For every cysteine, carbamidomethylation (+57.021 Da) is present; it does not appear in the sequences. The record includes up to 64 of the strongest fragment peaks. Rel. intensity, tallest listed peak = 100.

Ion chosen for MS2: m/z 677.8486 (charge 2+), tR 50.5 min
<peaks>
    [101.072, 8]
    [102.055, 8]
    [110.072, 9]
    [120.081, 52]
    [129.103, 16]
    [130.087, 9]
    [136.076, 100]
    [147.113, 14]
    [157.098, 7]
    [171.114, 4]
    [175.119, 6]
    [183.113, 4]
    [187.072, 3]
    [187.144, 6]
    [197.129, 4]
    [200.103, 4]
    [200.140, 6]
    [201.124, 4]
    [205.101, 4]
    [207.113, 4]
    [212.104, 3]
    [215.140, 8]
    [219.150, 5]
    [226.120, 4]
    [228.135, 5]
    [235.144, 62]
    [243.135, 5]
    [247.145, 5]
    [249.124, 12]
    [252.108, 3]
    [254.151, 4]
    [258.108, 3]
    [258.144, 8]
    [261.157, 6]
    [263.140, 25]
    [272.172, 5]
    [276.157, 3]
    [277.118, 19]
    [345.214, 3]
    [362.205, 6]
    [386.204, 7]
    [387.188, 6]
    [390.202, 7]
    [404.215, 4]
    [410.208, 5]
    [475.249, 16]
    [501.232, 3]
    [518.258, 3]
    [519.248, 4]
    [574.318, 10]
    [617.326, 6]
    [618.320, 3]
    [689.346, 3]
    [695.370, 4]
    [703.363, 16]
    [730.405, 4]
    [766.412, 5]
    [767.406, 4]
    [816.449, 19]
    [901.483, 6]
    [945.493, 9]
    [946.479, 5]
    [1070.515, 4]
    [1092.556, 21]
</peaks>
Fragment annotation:
y1 +K 147.113
y2 +E 276.157
y3 +Q 404.215
y4 +A 475.249
y5 +V 574.318
y6 +E 703.363
y7 +I 816.449
y8 +E 945.493
y9 +F 1092.556
b2 +YV 263.140
b3 +F 410.208
y1-H2O 129.103
y1-NH3 130.087
y2-H2O 258.144
y3-H2O 386.204
y3-NH3 387.188
a2 235.144
int(VA) 171.114
int(AQ) 200.103
int(EI-CO) 215.140
int(VF-CO) 219.150
int(EI) 243.135
int(VF) 247.145
int(FE-CO) 249.124
int(QE) 258.108
int(FE) 277.118
int(FEI) 390.202
int(FEIE) 519.248
imm(Q) 101.072
imm(E) 102.055
imm(F) 120.081
imm(Y) 136.076
Best candidate: YVFEIEVAQEK
Match probability: 0.99
Theoretical neutral mass: 1353.6816 Da | Precursor mass error: +0.7 ppm | Matched intensity: 77% | Backbone bonds with an ion: 9 of 10 | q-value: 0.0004 | Observed mass: 1353.683 Da

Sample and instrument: The enzyme used for digestion was trypsin. Fragmented by HCD.